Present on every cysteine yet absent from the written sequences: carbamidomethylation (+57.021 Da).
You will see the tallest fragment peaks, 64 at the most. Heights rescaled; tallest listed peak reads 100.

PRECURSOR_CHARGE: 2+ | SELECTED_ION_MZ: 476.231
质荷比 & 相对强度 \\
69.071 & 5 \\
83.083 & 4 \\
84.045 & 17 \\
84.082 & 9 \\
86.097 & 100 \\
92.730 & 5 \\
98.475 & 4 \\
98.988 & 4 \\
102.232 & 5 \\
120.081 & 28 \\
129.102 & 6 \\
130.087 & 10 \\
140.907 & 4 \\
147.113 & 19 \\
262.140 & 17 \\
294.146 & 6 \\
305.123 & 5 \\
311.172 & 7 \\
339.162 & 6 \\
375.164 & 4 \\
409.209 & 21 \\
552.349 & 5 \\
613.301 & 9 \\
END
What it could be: {"[Gln->pyro-Glu]-QNIGFFDK": "secure"}
Modified residues: cyclisation to pyroglutamate on the N-terminus; Matched intensity: 81%; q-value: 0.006; Measured neutral mass: 950.447 Da; Order taken from the database: Q1-I3, G4-F5
Assignments:
84.045  a1
84.082  K-NH3 immonium
86.097  L/I immonium
120.081  F immonium
129.102  y1-H2O
130.087  y1-NH3
147.113  y1
262.140  y2
311.172  a3
409.209  y3
613.301  y5

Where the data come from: The sample analysed here came from Sordaria macrospora. Recorded for this sample: material: mycelium, biotin affinity-enriched proteins; medium: Biomalt maize medium. Proteolysis was carried out with trypsin. Acquisition was done on Q Exactive HF. Charge deconvolution was applied to those fragments whose charge was readable.